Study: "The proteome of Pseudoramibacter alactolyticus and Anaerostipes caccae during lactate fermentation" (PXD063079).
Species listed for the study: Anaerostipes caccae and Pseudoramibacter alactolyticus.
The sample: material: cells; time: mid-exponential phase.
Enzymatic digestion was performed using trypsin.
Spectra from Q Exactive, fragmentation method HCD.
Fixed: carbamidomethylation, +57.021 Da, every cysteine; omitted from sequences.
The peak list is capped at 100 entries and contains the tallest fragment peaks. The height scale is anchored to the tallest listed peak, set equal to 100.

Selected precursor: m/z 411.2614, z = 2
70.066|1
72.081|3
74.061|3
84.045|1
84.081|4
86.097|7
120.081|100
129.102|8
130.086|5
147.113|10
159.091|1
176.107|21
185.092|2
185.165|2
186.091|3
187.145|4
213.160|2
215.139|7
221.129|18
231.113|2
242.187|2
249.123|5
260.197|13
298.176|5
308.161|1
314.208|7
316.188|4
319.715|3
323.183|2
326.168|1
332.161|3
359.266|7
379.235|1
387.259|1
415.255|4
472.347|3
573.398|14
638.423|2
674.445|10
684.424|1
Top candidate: FTTLVLK
Assignment confidence: 0.99
PTMs: none | Chemical formula: C40H68N8O10 | Precursor error: +2.9 ppm | Cleavages seen: 6 of 6 | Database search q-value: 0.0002 | Observed mass: 820.508 Da | Stretches of unproven order: none
Annotation: 147.113: y1+, 260.197: y2+, 359.266: y3+, 472.347: y4+, 573.398: y5+, 674.445: y6+, 249.123: b2+, 129.102: y1-H2O+, 130.086: y1-NH3+, 242.187: y2-H2O+, 231.113: b2-H2O+, 332.161: b3-H2O+, 221.129: a2+, 185.165: internal LV-CO, 187.145: internal TL-CO, 213.160: internal LV, 215.139: internal TL, 298.176: internal TTL-H2O, 314.208: internal TLV, 316.188: internal TTL, 415.255: internal TTLV, 72.081: imm(V), 74.061: imm(T), 84.081: imm(K-NH3), 86.097: imm(L/I), 120.081: imm(F)